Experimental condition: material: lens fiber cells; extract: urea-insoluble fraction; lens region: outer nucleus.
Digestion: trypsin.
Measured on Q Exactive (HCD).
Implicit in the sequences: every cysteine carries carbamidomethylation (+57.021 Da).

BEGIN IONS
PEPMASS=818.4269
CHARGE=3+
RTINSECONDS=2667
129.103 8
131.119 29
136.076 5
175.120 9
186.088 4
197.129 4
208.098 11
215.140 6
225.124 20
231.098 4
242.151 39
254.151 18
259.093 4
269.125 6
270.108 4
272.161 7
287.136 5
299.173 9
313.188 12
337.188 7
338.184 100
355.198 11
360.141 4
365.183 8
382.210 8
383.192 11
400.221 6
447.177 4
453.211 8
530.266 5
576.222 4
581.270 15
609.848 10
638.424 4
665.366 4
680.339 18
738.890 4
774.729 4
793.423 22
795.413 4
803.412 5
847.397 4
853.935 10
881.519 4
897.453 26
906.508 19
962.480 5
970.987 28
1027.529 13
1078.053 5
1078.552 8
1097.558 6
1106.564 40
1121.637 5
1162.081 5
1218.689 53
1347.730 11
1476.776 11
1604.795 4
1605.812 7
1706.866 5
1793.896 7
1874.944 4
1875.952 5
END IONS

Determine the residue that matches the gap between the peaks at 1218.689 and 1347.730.
The gap equals 129.041 and corresponds to glutamate (E), which has a residue mass of 129.043.

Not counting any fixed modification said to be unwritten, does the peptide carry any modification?
Yes, the following: deamidation on N19.

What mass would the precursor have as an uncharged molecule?
That works out to 2452.259 Da: (m/z − 1.00728) × 3.

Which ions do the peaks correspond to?
175.120 y1+ +R | 338.184 y2+ +Y | 453.211 y3+ +N(deam) | 581.270 y4+ +Q | 680.339 y5+ +V | 793.423 y6+ +L | 906.508 y7+ +L | 1121.637 y9+ +SK | 1218.689 y10+ +P | 609.848 y10++ | 1347.730 y11+ +E | 1476.776 y12+ +E | 738.890 y12++ | 1605.812 y13+ +E | 803.412 y13++ | 1706.866 y14+ +T | 853.935 y14++ | 1793.896 y15+ +S | 897.453 y15++ | 970.987 y16++ +F | 1027.529 y17++ +L | 1078.053 y18++ +T | 1106.564 y19++ +G | 242.151 b2+ +LQ | 299.173 b3+ +G | 400.221 b4+ +T | 665.366 y11-H2O++ | 962.480 y16-NH3++ | 1097.558 y19-H2O++ | 1162.081 y20-NH3++ | 225.124 b2-NH3+ | 382.210 b4-H2O+ | 383.192 b4-NH3+ | 186.088 internal-QG | 197.129 internal-TL-H2O | 215.140 internal-TL | 231.098 internal-TE | 254.151 internal-GTL-H2O | 259.093 internal-EE | 269.125 internal-QGT-H2O | 272.161 internal-GTL | 287.136 internal-QGT | 313.188 internal-PSK | 360.141 internal-TEE | 447.177 internal-STEE | 638.424 internal-PSKLLV | 136.076 immonium Y | 1078.552 y18++ iso1

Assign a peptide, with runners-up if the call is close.
LQGTLFSTEEEPSKLLVQN(deam)YR
How sure: firm, 99%
Next best: none found